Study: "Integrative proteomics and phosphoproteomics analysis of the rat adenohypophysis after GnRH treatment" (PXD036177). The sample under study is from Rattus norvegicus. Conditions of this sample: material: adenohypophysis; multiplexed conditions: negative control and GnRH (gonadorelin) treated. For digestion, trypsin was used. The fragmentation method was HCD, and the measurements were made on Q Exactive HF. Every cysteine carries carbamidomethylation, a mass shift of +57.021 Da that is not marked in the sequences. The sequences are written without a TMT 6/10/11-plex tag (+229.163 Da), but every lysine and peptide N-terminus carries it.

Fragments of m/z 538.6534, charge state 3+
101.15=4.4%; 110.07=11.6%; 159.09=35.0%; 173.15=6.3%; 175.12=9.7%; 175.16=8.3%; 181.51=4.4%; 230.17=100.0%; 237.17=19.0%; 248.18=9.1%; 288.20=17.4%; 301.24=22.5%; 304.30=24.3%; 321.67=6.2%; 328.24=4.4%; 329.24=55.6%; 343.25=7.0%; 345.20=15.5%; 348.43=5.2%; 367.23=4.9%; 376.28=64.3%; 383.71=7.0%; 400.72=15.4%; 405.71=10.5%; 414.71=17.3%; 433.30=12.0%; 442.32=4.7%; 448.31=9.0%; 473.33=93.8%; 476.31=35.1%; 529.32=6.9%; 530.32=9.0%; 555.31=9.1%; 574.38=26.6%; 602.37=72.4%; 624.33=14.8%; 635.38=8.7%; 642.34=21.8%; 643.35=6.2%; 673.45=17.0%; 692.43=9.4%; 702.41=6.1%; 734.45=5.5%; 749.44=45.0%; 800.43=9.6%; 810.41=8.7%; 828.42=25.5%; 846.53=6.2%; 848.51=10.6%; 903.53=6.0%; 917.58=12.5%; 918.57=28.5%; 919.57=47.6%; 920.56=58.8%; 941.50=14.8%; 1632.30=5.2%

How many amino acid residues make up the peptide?
It contains 10 residues.

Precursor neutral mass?
Using (m/z − 1.00728) × 3, the mass is 1612.938 Da.

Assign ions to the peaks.
y(1) 376.28
y(2) 473.33
y(2) 2+ 237.17
y(3) 574.38
y(4) 673.45
y(7) 2+ 530.32
b(1) 367.23
b(3) 555.31
b(4) 642.34
b(4) 2+ 321.67
b(5) 828.42
b(5) 2+ 414.71
b(6) 941.50
b(4)-H2O 624.33
b(5)-H2O 810.41
b(5)-H2O 2+ 405.71
imm H 110.07
imm W 159.09
tag ion 230.17

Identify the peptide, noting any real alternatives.
HTSSWLVTPK
Estimated probability: 99%

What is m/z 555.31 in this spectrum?
m/z 555.31 is b(3): the first 3 residues (HTS), charge 1+.